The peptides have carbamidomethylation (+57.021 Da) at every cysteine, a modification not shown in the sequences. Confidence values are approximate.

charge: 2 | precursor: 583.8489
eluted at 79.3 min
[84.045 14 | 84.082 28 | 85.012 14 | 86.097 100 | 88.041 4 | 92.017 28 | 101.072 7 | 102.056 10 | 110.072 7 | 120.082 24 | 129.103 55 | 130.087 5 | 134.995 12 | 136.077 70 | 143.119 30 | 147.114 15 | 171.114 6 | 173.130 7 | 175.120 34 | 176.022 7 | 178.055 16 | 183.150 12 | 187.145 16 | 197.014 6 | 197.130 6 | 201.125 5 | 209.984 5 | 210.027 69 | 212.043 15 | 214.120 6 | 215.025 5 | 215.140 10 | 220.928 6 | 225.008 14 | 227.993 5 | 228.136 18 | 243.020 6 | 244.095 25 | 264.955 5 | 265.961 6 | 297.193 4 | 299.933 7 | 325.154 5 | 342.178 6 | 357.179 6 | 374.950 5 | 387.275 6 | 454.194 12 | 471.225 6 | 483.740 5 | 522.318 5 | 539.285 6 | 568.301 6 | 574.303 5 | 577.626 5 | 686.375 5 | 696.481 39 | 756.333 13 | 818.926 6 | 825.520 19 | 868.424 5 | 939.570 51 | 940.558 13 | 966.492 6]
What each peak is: 175.120: y1+ +R, 387.275: y3+ +IV, 696.481: y6+ +IPV, 825.520: y7+ +E, 939.570: y8+ +N, 228.136: b3+ +AGV, 342.178: b4+ +N, 471.225: b5+ +E, 325.154: b4-NH3+, 454.194: b5-NH3+, 101.072: a2+, 357.179: int NEI, 84.045: imm E-H2O, 86.097: imm L/I, 102.056: imm E
Best hit: AGVNEIPVIVR
How sure: 99%
Mods: none; Molecular formula: C52H91N15O15; Explained intensity: 34%; Order taken from the database: A1-V3, I6-V8, I9-V10

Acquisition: enzyme=trypsin. These spectra were measured on Q Exactive.